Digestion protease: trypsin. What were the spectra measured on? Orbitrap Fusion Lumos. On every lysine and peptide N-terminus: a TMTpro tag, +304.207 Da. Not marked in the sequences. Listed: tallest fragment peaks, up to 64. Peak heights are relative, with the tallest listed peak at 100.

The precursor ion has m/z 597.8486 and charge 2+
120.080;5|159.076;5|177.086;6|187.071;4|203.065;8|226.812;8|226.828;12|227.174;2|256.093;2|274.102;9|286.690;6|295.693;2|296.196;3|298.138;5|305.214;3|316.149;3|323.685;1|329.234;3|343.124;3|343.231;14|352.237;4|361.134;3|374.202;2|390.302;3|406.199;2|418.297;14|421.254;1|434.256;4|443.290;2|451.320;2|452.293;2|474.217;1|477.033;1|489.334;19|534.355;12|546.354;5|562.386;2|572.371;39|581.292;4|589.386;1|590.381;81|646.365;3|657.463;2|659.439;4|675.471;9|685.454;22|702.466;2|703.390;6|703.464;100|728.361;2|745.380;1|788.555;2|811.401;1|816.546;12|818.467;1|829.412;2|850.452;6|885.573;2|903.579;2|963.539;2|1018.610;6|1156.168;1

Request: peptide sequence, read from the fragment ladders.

Precursor neutral mass is 1193.683 Da (m/z 597.8486, charge state 2+).

b ladder from the N-terminus, baseline proton = 1.007:
b1 418.297: +417.290 = L/I with the terminal +304.21
b2 489.334: +71.037 = A
b3 590.381: +101.047 = T
b4 703.464: +113.083 = L/I
b5 816.546: +113.082 = L/I
b6 903.579: +87.033 = S
b7 1018.610: +115.031 = D
Delta (MH+ - H2O - last b): 158.07 = maybe A + S, or G + T; order not shown

Partial sequence: LATLLSD{158.07}. Read L as L or I.

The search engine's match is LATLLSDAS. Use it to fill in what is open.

158.07: AS, 158.069 by calculation
Calculated mass 1193.683 Da; observed 1193.683 Da.

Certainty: 0.99
Peak labels: 159.076 [y2-H2O], 177.086 [y2], 187.071 [internal-DA], 203.065 [internal-SD], 227.174 [internal-LL], 274.102 [y3-H2O], 298.138 [internal-LSD-H2O], 305.214 [whole tag], 316.149 [internal-LSD], 361.134 [y4-H2O], 390.302 [a1], 418.297 [b1], 474.217 [y5-H2O], 489.334 [b2], 562.386 [a3], 572.371 [b3-H2O], 590.381 [b3], 675.471 [a4], 685.454 [b4-H2O], 703.464 [b4], 788.555 [a5], 816.546 [b5], 885.573 [b6-H2O], 903.579 [b6], 1018.610 [b7]